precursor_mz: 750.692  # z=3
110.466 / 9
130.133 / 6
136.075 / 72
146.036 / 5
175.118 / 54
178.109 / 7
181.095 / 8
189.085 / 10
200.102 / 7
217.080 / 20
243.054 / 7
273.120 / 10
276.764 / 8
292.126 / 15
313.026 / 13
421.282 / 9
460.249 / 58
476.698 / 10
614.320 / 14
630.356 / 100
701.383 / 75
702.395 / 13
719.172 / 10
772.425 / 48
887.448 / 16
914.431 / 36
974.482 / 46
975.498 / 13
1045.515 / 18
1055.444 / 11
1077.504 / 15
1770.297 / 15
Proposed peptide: SEQLRN[Deamidated]GQYQASDAAGLGLDR
Certainty: very likely
Not ruled out: SEQLRNGQ[Deamidated]YQASDAAGLGLDR (long shot)
Modifications: deamidation on N6
Chemical formula: C92H148N30O36
Matched intensity: 81%
Protein match: Chondroitin sulfate N-acetylgalactosaminyltransferase 1 (CSGALNACT1, Q8TDX6)
Precursor neutral mass: 2249.054 Da
Order not shown by the fragments: S1-E2, Q3-R5, N6-Q8, G16-L17, G18-D20
Labelled peaks for the leading candidate:
y_6+ 630.356
y_7+ 701.383
imm(Y) 136.075
y_4+ 460.249
y_1+ 175.118
y_8+ 772.425
y_10+ 974.482
b_8+ 914.431
b_2+ 217.080
y_11+ 1045.515
y_9+ 887.448
b_9+ 1077.504
internal QY 292.126
b_5+ 614.320
y_2-NH3+ 273.120
a_2+ 189.085
internal QA 200.102

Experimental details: Sample species: Homo sapiens. The digest was prepared with trypsin. Method used for fragmentation: HCD.